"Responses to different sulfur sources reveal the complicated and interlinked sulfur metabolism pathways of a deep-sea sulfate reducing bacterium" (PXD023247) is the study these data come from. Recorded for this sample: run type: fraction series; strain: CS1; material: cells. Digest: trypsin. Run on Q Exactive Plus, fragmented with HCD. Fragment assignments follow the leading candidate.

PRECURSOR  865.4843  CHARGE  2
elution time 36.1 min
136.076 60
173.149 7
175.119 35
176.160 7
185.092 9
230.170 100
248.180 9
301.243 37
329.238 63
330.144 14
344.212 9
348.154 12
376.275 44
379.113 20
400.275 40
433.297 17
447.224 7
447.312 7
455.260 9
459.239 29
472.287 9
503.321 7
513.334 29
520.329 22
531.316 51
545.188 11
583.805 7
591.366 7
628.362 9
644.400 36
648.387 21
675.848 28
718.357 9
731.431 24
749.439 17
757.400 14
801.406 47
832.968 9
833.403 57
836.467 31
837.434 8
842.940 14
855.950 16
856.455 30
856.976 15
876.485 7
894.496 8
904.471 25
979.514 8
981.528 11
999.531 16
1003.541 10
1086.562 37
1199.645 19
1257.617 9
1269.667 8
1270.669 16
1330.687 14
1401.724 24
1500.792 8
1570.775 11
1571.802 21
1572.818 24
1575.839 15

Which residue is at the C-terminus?
K, that is, lysine.

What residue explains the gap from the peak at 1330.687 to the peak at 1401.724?
The match is alanine (A): gap 71.037, residue mass 71.037.

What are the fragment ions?
immonium Y 136.08, tag ion 230.17, a1 301.24, b1 329.24, y1 376.28, b2 400.28, y2 433.30, a3 503.32, y3 520.33, b3 531.32, y4 591.37, b4 644.40, y5 648.39, b5 731.43, y6 749.44, y7 836.47, parent-NH3^2+ 856.98, b6-H2O 876.49, b6 894.50, b7 981.53, y8 999.53, y9 1086.56, y10 1199.65, y11 1330.69, y12 1401.72

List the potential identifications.
(+229.16)-VAMLSYSTGASGK(+229.16)
Assignment confidence: 0.99

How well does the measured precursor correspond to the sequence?
Taking 865.4816 as the calculated m/z, the error equals +3.1 ppm.

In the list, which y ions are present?
y1, y2, y3, y4, y5, y6, y7, y8, y9, y10, y11 and y12.